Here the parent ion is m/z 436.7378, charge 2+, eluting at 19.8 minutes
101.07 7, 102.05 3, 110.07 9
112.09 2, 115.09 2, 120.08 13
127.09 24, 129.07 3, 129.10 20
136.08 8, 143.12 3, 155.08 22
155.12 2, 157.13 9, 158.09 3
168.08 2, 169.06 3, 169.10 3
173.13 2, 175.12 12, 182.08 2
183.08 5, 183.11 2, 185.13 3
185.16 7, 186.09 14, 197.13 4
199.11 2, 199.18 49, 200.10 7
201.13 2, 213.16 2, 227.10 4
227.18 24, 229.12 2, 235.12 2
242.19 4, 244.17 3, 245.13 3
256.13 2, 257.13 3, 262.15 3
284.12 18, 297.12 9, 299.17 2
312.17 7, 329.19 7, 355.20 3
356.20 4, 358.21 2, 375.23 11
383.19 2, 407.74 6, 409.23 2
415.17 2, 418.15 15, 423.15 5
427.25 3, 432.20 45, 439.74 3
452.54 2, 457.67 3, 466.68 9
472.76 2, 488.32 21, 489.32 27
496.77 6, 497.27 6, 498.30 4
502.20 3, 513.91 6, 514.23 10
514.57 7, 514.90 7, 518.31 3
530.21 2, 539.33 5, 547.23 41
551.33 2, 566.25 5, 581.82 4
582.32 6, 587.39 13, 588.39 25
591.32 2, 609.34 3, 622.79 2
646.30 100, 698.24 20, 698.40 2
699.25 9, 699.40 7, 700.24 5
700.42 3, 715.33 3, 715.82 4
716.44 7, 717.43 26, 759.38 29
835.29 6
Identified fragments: Imm-R-NH3 112.09; y1-NH3+ 158.09; y1+ 175.12; a2+ 199.18; b2+ 227.18; y3-NH3+ 312.17; y3+ 329.19; y4+ 432.20; y5-NH3+ 530.21; y5+ 547.23; y6+ 646.30; y7+ 759.38
Possible sequences: {"ILVDCPGR": 0.99}
Modified residues: none | Taxon: Akkermansia muciniphila | Precursor neutral mass: 871.461 Da
Likely also present: GPEVILSR, 2+, precursor 435.76. Ions: b2+ 155.08; y2+ 262.15; b3+ 284.12; y3+ 375.23; b4+ 383.19; y4+ 488.32; y5+ 587.39

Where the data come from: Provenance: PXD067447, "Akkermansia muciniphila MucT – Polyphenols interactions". This sample is of Akkermansia muciniphila ATCC BAA-835 origin. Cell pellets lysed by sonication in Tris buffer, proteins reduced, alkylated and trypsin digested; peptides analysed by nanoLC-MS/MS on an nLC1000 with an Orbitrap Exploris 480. Experimental condition: strain: MucT (ATCC BAA-835); material: cells; medium: basal medium; treatment: vehicle control; time: 12 h. The protease here was trypsin. Measured on Orbitrap Exploris 480 (HCD).